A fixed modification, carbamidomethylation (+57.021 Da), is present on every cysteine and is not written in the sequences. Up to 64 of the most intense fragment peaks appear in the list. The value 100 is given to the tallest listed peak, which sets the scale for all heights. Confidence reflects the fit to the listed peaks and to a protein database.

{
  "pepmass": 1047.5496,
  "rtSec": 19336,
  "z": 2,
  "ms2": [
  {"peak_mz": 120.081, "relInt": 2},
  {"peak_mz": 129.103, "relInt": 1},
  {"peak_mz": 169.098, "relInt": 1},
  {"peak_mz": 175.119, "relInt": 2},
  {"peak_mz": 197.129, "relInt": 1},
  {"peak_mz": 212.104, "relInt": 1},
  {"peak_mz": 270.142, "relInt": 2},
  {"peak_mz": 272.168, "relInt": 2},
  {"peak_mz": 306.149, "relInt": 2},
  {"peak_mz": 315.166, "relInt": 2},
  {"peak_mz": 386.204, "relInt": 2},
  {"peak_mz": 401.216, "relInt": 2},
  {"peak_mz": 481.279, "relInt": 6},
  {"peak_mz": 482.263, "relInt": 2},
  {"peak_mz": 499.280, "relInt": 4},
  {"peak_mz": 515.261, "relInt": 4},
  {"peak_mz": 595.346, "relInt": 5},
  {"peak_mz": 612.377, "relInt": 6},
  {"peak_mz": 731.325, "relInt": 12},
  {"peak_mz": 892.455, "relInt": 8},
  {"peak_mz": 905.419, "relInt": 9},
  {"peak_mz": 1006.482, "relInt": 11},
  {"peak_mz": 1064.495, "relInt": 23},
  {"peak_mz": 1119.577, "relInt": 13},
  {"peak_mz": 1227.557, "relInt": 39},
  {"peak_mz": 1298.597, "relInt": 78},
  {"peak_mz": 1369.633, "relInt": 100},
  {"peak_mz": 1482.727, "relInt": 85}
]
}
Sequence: ALLSNILAAYSFVSENPER
Match confidence: confident
Mods: none; Theoretical neutral mass: 2093.0793 Da; Mass error: +2.5 ppm; Bond coverage: 10 of 18; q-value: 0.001; From protein: Protein eva-1 homolog A (EVA1A, Q9H8M9); Position in protein: 15-33; Protein's organism: Homo sapiens; Measured neutral mass: 2093.085 Da
Annotation: 120.08 immonium F, 175.12 y1, 212.10 NP internal, 315.17 LSN internal, 401.22 y3, 481.28 b5-H2O, 482.26 b5-NH3, 499.28 b5, 515.26 y4, 595.35 b6-NH3, 612.38 b6, 731.33 y6, 1064.50 y9, 1227.56 y10, 1298.60 y11, 1369.63 y12, 1482.73 y13

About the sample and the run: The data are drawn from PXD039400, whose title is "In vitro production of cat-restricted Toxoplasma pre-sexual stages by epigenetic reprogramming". The study covers Homo sapiens and Toxoplasma gondii RH. Sample details: strain: RH AP2XII-1 mAID / AP2XI-2 mAID; material: infected human foreskin fibroblast cells; genotype: AP2XII-1 and AP2XI-2 conditional double knockdown (auxin-inducible degron); treatment: indole-3-acetic acid (AP2 depletion); time: 48 h; medium: DMEM with 10% fetal bovine serum. The digesting enzyme was trypsin. Instrument = Q Exactive HF.